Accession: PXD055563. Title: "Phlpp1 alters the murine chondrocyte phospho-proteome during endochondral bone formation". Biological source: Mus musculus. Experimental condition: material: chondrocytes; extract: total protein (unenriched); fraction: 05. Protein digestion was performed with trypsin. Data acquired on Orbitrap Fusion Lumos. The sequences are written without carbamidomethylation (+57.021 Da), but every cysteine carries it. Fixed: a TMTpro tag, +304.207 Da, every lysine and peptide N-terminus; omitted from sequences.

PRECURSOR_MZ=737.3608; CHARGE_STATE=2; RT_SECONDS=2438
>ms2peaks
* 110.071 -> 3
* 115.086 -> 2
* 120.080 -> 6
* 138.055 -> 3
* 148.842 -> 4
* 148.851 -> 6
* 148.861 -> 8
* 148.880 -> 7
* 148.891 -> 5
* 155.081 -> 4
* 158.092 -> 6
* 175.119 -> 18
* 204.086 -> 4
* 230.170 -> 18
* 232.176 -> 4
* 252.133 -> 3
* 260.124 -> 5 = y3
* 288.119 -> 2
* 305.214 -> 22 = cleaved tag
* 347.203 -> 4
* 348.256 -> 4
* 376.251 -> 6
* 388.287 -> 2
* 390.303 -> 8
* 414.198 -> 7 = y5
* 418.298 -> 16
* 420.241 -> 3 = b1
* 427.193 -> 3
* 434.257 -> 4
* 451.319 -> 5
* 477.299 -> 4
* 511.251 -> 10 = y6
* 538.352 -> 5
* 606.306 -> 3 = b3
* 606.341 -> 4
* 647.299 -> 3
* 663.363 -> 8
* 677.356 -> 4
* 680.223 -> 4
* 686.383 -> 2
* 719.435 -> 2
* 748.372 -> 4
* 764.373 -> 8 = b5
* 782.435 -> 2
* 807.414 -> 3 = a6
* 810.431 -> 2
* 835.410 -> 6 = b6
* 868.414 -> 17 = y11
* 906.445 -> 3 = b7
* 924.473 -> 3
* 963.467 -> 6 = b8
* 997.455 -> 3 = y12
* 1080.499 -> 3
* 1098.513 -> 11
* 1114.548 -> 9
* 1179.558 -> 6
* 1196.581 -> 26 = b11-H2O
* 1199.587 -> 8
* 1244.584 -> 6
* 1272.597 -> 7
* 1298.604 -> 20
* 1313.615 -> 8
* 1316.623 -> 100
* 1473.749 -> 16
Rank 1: DGETGAAGPPGPSG
Match probability: 99%
Modifications: only the fixed ones; Monoisotopic mass: 1472.7068 Da; Error: +0.2 ppm; Explained intensity: 23%; Bond coverage: 9 of 13; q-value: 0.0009; From protein: Collagen alpha-1(II) chain (Col2a1, P28481); Position in protein: 635-648; Protein's organism: Mus musculus; Observed mass: 1472.707 Da; Cleavage: one end was not made by the enzyme; Residues the ladder does not order: T4-G5, P10-G11, P12-G14